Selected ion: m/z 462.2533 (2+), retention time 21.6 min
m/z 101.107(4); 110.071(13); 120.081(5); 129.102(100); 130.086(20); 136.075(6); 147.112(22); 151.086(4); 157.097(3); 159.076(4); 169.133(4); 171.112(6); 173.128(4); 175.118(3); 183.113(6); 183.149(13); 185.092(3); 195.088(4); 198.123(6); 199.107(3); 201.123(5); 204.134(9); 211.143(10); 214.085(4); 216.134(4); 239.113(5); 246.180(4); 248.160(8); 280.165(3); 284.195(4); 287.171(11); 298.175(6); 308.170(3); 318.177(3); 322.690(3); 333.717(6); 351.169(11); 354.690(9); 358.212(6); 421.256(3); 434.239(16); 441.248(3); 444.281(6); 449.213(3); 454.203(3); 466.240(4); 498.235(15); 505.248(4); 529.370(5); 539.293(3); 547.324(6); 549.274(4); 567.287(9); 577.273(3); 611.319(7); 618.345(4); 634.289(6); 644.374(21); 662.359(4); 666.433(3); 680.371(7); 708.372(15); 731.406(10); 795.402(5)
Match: KSPLFM[Oxidation]GK
Reliability: 99%
Mods: oxidation on M6
Molecular formula: C42H70N10O11S
Precursor mass error: -2.8 ppm
Bonds covered: 7 of 7
Source protein: Alpha-1-antitrypsin (SERPINA1, P01009)
Location: 404-411
Neutral mass: 922.492 Da
Order taken from the database: none
Peak annotations: [(147.11, "y1"), (204.13, "y2"), (351.17, "y3"), (498.24, "y4"), (611.32, "y5"), (708.37, "y6"), (354.69, "y6^2"), (795.40, "y7"), (216.13, "b2"), (287.17, "b5^2"), (129.10, "y1-18"), (130.09, "y1-17"), (434.24, "y4-64"), (547.32, "y5-64"), (644.37, "y6-64"), (322.69, "y6-64^2"), (731.41, "y7-64"), (198.12, "b2-18"), (199.11, "b2-17"), (101.11, "a1"), (280.17, "SPL-18 internal"), (298.18, "SPL internal"), (358.21, "PLF internal"), (505.25, "PLFM[Oxidation] internal"), (120.08, "immonium F")]

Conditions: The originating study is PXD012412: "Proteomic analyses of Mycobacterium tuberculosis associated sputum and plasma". Species listed for the study: Mycobacterium tuberculosis and Homo sapiens. Sample conditions: extract: FASP tryptic digest. Digest: trypsin. Which instrument and fragmentation? Q Exactive and HCD.